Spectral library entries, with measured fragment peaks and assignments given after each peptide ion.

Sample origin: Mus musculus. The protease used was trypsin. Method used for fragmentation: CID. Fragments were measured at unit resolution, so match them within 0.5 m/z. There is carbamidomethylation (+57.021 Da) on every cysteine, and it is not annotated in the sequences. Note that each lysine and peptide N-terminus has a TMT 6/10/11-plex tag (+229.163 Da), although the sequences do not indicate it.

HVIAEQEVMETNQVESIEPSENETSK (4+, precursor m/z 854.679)
376.32 10 y(1)
463.28 14 y(2)
518.92 13 b(7)++
551.78 5
552.45 7
560.92 55 y(8)++
564.32 23 y(3)
568.41 24 b(8)++
616.43 8
625.41 16 y(9)++
633.93 16 b(9)++
679.56 7
693.21 5 y(4)
698.58 21 b(10)++
717.19 23
725.55 6 y(11)++
749.10 18 b(11)++
766.17 12
781.39 5
789.96 12 y(12)++
806.13 8 b(12)++
807.31 6
841.52 7
845.97 14
870.10 15 b(13)++
919.71 31 b(14)++
951.85 10
984.52 34
1008.53 9 a(7)
1018.26 7
1018.99 9 b(16)-NH3++ or b(16)-H2O++
1027.48 8 b(16)++
1028.42 5
1075.49 31 y(17)++
1084.42 47 b(17)++
1120.52 20 y(8)
1121.77 10
1139.70 5 b(18)-H2O++
1140.95 8 y(18)++
1148.90 100 b(18)++
Posterior probability: 99%